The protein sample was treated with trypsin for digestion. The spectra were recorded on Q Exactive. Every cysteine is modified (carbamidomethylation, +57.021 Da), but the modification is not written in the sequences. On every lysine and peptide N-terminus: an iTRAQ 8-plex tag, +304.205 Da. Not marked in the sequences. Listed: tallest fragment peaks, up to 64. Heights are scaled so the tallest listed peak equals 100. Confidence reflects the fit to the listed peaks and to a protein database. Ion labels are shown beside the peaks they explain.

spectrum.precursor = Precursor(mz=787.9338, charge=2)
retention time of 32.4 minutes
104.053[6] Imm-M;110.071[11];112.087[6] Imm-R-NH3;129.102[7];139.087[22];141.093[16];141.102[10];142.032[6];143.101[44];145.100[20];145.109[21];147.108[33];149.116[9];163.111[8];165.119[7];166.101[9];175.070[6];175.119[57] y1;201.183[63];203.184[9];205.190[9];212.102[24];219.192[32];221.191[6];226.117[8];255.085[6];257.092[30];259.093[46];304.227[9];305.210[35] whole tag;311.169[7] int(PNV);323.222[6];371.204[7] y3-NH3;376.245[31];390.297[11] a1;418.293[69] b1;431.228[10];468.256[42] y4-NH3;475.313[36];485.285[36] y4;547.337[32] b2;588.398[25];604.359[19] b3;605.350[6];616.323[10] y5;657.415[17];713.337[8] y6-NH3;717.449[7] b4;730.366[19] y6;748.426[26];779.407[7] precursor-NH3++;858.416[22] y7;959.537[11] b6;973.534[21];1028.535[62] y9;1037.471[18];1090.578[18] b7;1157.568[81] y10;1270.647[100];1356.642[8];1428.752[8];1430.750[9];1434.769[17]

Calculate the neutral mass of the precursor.
The value is 1573.853 Da, the product of (m/z − 1.00728) and 2.

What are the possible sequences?
IEGIQNMPNVR (99%)

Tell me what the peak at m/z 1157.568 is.
Peak at m/z 1157.568, assigned y10: the last 10 residues (EGIQNMPNVR), charge 1+.

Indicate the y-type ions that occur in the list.
y1, y4, y5, y6, y7, y9 and y10.

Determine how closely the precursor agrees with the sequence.
The calculated value is m/z 787.9349, and the resulting error is -1.4 ppm.

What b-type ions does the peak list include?
b1, b2, b3, b4, b6 and b7.